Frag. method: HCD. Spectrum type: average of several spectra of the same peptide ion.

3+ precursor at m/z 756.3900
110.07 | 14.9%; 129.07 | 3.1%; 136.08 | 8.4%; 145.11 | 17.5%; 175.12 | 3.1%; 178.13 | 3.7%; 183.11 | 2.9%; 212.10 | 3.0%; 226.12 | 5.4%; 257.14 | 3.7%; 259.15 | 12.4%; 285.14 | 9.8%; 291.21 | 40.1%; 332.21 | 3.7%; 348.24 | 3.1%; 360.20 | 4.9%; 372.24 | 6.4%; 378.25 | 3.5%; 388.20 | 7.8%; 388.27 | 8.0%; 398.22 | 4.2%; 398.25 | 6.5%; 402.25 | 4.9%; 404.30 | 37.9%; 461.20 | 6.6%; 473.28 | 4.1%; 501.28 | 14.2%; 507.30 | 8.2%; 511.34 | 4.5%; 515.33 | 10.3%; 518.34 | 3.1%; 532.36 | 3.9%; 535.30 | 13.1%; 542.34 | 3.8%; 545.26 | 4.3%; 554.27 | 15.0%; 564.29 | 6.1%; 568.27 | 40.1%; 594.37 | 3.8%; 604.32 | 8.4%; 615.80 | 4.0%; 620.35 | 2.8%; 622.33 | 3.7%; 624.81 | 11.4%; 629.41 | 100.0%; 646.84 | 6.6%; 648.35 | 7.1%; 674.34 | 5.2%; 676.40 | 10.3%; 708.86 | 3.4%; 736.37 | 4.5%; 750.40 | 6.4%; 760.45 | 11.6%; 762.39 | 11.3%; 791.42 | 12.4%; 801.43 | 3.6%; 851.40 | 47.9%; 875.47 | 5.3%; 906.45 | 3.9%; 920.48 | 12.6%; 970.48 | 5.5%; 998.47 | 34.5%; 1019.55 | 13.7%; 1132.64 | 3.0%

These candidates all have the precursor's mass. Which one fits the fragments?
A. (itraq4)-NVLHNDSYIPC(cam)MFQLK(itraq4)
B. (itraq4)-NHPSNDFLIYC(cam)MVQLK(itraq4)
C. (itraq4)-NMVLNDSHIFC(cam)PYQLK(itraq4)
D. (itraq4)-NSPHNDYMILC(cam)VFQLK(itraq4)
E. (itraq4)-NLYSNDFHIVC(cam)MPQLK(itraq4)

Result: E, (itraq4)-NLYSNDFHIVC(cam)MPQLK(itraq4). Matched b and y ions per candidate: 5 for A, 4 for B, 4 for C, 5 for D and 18 for E.

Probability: 0.99
Identified fragments:
* 629.41 = y4
* 851.40 = b6
* 291.21 = y1
* 568.27 = b8++
* 404.30 = y2
* 998.47 = b7
* 145.11 = intact tag
* 110.07 = H immonium
* 1019.55 = y7
* 535.30 = b3
* 920.48 = y6
* 259.15 = b1
* 760.45 = y5
* 624.81 = b9++
* 515.33 = y3-NH3
* 285.14 = int. FH
* 604.32 = b4-H2O
* 136.08 = Y immonium
* 507.30 = a3
* 372.24 = b2
* 970.48 = a7
* 226.12 = int. PQ
* 674.34 = b10++
* 736.37 = b5
* 398.22 = int. FHI
* 615.80 = b9-H2O++
* 532.36 = y3
* 622.33 = b4
* 257.14 = int. FH-CO
* 1132.64 = y8